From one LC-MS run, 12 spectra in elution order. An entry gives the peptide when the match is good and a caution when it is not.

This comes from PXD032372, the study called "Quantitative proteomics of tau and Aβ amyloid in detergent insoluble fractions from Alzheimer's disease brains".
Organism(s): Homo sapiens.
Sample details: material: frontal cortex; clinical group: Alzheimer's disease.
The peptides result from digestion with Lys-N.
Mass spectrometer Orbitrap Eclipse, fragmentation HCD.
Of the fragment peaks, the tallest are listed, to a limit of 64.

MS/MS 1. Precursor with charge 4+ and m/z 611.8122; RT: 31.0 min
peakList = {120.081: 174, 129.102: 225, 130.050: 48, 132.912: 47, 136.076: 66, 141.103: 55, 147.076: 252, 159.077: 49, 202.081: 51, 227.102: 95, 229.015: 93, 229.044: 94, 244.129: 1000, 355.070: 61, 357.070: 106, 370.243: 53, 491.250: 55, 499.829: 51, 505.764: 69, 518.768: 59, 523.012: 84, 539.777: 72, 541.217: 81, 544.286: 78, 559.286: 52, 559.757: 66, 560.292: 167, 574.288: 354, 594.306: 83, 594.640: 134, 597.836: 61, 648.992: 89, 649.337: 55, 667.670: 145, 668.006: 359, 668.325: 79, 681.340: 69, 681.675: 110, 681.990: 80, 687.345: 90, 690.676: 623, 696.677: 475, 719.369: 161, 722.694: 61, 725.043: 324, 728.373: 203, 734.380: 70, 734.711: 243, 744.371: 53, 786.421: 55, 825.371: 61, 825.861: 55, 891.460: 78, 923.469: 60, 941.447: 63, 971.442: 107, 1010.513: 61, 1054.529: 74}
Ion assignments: 147.076 y1; 244.129 y2; 649.337 y12++; 786.421 b7; 1010.513 b9; 505.764 b9++; 574.288 b10++; 594.306 b16+++; 667.670 b18+++; 696.677 b19+++; 734.380 b20+++; 130.050 y1-NH3; 227.102 y2-NH3; 202.081 internal GSG; 136.076 immonium Y; 594.640 b16+++ isotope
Ranking: {"KRGSGKD(+57.02)SHHPARTAHYGSLPQ": "15%", "KRGSGK(+57.02)DSHHPARTAHYGSLPQ": "15%", "KRGSGKDSH(+57.02)HPARTAHYGSLPQ": "5%", "something unlisted": "65%"}
The doubt is over which residue is modified.

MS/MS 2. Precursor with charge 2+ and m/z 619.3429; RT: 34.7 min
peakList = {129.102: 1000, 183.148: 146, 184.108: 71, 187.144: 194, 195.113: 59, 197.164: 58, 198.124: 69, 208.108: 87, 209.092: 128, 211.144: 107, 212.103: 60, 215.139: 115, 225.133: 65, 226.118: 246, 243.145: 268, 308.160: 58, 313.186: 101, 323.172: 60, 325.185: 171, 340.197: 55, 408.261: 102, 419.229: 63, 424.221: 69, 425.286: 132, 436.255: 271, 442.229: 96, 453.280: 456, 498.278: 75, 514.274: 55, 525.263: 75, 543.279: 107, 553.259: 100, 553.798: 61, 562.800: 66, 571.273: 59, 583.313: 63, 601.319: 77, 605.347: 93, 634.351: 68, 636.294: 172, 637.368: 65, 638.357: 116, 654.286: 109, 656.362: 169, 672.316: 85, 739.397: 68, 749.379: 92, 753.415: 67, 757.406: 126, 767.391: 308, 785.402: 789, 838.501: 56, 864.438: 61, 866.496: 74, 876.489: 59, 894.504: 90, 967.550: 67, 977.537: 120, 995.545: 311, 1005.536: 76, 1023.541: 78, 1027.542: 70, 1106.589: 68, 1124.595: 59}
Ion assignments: 785.402 y8; 995.545 y10; 243.145 b2; 340.197 b3; 453.280 b4; 767.391 y8-H2O; 977.537 y10-H2O; 225.133 b2-H2O; 226.118 b2-NH3; 323.172 b3-NH3; 436.255 b4-NH3; 425.286 a4; 325.185 internal NPL
Ranking: {"KNPLPP(+15.99)SVGVVD": "20%", "KNPLP(+15.99)PSVGVVD": "20%", "something unlisted": "60%"}
The doubt is over which residue is modified.

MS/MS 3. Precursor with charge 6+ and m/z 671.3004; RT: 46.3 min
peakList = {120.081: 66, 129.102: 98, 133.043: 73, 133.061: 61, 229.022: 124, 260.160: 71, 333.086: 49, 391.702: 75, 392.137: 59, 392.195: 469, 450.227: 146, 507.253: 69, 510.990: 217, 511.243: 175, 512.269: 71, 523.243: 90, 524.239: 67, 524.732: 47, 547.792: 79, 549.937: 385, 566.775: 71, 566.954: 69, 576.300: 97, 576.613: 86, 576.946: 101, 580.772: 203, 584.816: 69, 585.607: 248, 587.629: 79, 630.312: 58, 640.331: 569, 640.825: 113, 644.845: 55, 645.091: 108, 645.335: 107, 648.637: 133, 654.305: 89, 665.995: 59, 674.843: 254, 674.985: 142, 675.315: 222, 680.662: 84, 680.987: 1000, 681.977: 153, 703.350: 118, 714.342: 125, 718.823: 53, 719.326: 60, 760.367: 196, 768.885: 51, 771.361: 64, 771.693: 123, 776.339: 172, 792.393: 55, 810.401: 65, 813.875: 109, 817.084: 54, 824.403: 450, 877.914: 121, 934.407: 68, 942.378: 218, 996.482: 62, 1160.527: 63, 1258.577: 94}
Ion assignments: 392.195 y6++; 523.243 y8++; 576.613 y14+++; 648.637 y16+++; 680.987 y17+++; 771.361 y20+++; 1160.527 b10; 580.772 b10++; 654.305 b11++; 718.823 b12++; 776.339 b13++; 942.378 b16++; 333.086 internal DC(+57.02)G; 120.081 immonium F; 133.043 immonium C(cam); 576.946 y14+++ isotope; 719.326 b12++ isotope; 771.693 y20+++ isotope
Ranking: {"KDSAQRDDMIFEDC(+57.02)GDVPSEPKERGDFN(+0.98)HERGER": "80%", "KDSAQRDDMIFEDC(+57.02)GDVPSEPKERGDFNHERGER with an M+1 precursor": "5%", "something unlisted": "15%"}
Either deamidation, or the instrument picked a heavier isotope.

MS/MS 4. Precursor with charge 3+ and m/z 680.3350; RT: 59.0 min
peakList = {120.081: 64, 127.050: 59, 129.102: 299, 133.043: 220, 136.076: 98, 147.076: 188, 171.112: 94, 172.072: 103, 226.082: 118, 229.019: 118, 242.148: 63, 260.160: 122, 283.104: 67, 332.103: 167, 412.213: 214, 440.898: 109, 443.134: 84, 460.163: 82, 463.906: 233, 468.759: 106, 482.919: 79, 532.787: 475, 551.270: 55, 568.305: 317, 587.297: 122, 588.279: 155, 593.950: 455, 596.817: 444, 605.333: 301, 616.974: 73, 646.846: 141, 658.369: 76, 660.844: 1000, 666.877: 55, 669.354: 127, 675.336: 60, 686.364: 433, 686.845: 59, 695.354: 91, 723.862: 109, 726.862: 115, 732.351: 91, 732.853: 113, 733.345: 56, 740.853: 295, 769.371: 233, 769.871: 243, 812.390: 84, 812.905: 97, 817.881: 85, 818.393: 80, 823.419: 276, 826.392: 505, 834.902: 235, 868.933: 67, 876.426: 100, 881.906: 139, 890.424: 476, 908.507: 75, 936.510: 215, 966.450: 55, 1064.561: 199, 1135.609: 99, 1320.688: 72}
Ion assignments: 147.076 y2; 260.160 y3; 726.862 y14++; 876.426 y16++; 587.297 b4; 686.364 b5; 823.419 b6; 412.213 b6++; 936.510 b7; 468.759 b7++; 1064.561 b8; 532.787 b8++; 1135.609 b9; 568.305 b9++; 596.817 b10++; 1320.688 b11; 660.844 b11++; 740.853 b12++; 769.371 b13++; 826.392 b14++; 890.424 b15++; 242.148 y3-H2O; 732.351 b12-NH3++; 817.881 b14-NH3++; 881.906 b15-NH3++; 658.369 a5; 908.507 a7; 171.112 internal IG; 172.072 internal GN; 332.103 internal C(+57.02)GN; 460.163 internal QC(+57.02)GN; 133.043 immonium C(cam); 732.853 b12-NH3++ isotope; 769.871 b13++ isotope
Ranking: {"MRE(+57.02)IVHIQAGQC(+57.02)GNQIGA": "25%", "MRE(+57.02)IVHLQAGQC(+57.02)GNQIGA": "25%", "M(+57.02)REIVHIQAGQC(+57.02)GNQIGA": "15%", "(+57.02)-MREIVHIQAGQC(+57.02)GNQIGA": "10%", "something unlisted": "25%"}

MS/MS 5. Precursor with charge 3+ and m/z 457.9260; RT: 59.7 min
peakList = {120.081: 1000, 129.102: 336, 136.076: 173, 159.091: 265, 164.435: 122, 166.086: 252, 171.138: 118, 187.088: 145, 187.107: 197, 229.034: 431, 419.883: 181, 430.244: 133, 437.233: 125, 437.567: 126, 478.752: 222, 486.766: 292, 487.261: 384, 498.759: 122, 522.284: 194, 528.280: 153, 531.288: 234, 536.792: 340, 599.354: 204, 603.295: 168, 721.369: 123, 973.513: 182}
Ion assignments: 187.107 y2; 599.354 b5; 430.244 b7++; 973.513 b8; 487.261 b8++; 536.792 b9++; 478.752 b8-NH3++; 528.280 b9-NH3++; 136.076 immonium Y
Ranking: {"KK(+57.02)GLDPYNVLAP": "35%", "KKGLD(+57.02)PYNVLAP": "35%", "something unlisted": "30%"}
The doubt is over which residue is modified.

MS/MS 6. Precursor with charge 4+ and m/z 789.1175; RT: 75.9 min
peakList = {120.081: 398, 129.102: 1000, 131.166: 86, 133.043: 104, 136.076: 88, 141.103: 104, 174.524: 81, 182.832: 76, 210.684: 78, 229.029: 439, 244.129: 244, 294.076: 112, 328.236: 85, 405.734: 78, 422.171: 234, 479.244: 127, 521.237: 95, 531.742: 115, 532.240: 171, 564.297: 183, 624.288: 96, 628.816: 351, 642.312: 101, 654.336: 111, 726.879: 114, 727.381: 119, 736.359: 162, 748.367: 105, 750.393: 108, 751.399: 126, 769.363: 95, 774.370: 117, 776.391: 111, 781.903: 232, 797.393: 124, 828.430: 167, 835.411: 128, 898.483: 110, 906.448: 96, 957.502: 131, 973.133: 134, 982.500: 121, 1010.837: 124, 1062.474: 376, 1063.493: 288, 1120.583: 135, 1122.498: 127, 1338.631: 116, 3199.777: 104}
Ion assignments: 294.076 y2; 422.171 y3; 521.237 y4; 1062.474 y9; 531.742 y9++; 479.244 b8++; 564.297 b10++; 628.816 b11++; 828.430 b15++; 726.879 b13-H2O++; 120.081 immonium F; 133.043 immonium C(cam); 136.076 immonium Y; 727.381 b13-H2O++ isotope
Ranking: {"KAYHEQLSVAEITNAC(+57.02)FEPANQMVKC(+57.02)D": "90%"}
Stretches of unproven order: K1-S8, V9-A10, I12-A15, C16-E18, P19-M23, C26-D27

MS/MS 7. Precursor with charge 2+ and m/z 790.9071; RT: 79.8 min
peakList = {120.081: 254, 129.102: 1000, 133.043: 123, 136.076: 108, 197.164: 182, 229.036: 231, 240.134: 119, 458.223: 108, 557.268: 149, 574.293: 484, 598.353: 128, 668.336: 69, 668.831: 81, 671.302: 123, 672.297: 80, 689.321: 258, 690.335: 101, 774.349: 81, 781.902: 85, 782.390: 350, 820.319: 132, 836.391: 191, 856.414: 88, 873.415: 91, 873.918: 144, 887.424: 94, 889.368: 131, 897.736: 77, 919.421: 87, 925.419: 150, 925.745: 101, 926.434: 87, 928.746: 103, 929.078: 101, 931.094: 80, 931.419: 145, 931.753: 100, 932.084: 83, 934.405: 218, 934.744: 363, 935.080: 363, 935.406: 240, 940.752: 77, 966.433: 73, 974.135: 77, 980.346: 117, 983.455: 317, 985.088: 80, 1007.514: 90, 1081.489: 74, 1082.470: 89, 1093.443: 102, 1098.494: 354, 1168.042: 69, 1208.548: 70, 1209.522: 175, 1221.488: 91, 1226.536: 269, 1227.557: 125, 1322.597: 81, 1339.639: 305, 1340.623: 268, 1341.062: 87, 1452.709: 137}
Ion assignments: 574.293 y5; 689.321 y6; 836.391 y7; 983.455 y8; 1098.494 y9; 1226.536 y10; 1339.639 y11; 1452.709 y12; 598.353 b5; 1007.514 b8; 668.336 b11++; 557.268 y5-NH3; 671.302 y6-H2O; 672.297 y6-NH3; 966.433 y8-NH3; 1209.522 y10-NH3; 1322.597 y11-NH3; 781.902 prec-H2O++; 782.390 prec-NH3++; 120.081 immonium F
Ranking: {"KLLQDFFN(+0.98)GRDLN": "99%"}
Stretches of unproven order: G9-D11, L12-N13

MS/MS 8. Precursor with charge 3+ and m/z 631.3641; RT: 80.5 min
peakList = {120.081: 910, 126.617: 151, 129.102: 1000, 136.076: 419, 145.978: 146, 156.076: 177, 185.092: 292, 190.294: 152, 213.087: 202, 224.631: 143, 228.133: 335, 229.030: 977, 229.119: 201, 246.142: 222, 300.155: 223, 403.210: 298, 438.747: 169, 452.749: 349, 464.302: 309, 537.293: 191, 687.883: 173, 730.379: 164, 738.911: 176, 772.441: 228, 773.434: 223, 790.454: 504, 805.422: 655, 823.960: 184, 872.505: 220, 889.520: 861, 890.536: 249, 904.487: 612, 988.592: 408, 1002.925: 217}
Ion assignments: 246.142 y2; 790.454 y6; 889.520 y7; 988.592 y8; 464.302 b4; 805.422 b7; 403.210 b7++; 904.487 b8; 452.749 b8++; 823.960 b14++; 228.133 y2-H2O; 229.119 y2-NH3; 773.434 y6-NH3; 872.505 y7-NH3; 185.092 internal PN(+0.98)-CO; 213.087 internal PN(+0.98); 120.081 immonium F
Ranking: {"KHVVPN(+0.98)EVVVQRLFQV": "85%", "something unlisted": "15%"}
Stretches of unproven order: K1-V4, P5-E7, Q11-F14, Q15-V16

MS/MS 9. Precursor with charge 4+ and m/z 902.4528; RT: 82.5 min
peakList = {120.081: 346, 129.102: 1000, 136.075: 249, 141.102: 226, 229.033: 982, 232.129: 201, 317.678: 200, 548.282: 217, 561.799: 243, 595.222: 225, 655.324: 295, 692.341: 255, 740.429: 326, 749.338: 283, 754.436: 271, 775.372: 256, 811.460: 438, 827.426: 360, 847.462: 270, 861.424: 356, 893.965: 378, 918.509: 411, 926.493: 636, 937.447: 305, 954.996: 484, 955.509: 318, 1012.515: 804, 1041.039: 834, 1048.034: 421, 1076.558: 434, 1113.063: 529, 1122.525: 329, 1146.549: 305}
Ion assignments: 847.462 y16++; 926.493 y18++; 1012.515 y20++; 1048.034 y21++; 1122.525 y32+++; 740.429 b6; 811.460 b7; 692.341 b12++; 561.799 b10-H2O++; 120.081 immonium F
Ranking: {"KLVQD(+57.02)VANNTNEEAGDGTTTATVLARSIAKEGFE": "30%", "something unlisted": "70%"}

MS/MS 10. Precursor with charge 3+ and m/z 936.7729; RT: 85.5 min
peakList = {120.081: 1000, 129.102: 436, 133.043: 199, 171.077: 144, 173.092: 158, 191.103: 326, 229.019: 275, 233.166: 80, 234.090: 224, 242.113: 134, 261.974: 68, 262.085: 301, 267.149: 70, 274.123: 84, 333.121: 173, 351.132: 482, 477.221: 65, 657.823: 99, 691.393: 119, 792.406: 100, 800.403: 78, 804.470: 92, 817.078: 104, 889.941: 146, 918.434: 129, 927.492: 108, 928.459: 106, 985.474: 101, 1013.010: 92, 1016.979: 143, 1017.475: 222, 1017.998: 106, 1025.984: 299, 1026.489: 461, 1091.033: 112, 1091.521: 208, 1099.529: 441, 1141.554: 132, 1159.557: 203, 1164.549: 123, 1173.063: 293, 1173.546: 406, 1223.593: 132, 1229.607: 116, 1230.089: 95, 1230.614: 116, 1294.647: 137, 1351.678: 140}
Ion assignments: 191.103 y2; 351.132 y3; 691.393 b7; 804.470 b8; 1294.647 b13; 1351.678 b14; 889.941 b18++; 918.434 b19++; 1025.984 b21++; 1099.529 b22++; 1173.063 b23++; 1229.607 b24++; 173.092 y2-H2O; 333.121 y3-H2O; 1016.979 b21-H2O++; 1017.475 b21-NH3++; 1164.549 b23-NH3++; 234.090 internal C(+57.02)T-CO; 262.085 internal C(+57.02)T; 274.123 internal IC(+57.02); 120.081 immonium F; 133.043 immonium C(cam); 1026.489 b21++ isotope
Ranking: {"KHTGPGILSM(+15.99)ANAGPNTN(+0.98)GSQFFIC(+57.02)TA": "65%", "KHTGPGILSM(+15.99)ANAGPN(+0.98)TNGSQFFIC(+57.02)TA": "20%"}
The doubt is over which residue is modified.

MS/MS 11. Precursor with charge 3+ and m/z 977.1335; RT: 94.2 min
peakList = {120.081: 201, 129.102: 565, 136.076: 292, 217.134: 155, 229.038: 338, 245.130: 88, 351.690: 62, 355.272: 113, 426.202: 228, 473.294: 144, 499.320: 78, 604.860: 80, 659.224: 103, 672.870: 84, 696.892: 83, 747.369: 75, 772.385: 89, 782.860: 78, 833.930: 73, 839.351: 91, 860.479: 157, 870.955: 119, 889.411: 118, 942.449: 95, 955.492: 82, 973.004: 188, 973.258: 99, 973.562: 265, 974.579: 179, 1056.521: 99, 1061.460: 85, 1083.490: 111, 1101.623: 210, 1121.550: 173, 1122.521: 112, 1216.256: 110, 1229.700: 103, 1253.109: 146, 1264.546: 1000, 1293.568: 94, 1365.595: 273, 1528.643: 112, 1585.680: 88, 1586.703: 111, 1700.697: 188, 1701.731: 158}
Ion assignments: 426.202 y3; 889.411 y6; 1264.546 y9; 1365.595 y10; 1528.643 y11; 1585.680 y12; 1700.697 y13; 355.272 b3; 860.479 b7; 973.562 b8; 1101.623 b9; 1229.700 b10; 672.870 b11++; 217.134 internal PF-CO; 245.130 internal PF; 839.351 internal PYDRFC(+57.02); 120.081 immonium F; 136.076 immonium Y
Ranking: {"KLIKDDFLQQN(+0.98)GYTPYDRFC(+57.02)PFY": "90%"}
Stretches of unproven order: K1-I3, K4-F7, P15-D17, R18-C20, P21-Y23

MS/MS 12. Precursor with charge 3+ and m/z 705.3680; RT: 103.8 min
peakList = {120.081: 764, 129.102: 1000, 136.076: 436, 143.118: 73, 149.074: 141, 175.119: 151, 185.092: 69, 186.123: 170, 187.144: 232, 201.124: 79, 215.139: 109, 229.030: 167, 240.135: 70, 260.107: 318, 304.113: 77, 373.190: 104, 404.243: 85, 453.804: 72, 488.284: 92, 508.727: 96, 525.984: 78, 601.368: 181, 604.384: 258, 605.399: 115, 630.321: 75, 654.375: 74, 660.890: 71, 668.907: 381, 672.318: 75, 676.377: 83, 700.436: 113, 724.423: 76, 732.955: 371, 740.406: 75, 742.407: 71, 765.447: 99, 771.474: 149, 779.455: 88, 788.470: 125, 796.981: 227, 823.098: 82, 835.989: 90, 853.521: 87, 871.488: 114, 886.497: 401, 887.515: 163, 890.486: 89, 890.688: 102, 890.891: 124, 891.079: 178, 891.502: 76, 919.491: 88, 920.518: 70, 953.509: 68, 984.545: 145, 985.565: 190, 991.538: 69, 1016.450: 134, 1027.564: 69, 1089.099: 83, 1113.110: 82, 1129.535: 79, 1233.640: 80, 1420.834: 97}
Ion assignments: nothing assigned
Ranking: no confident match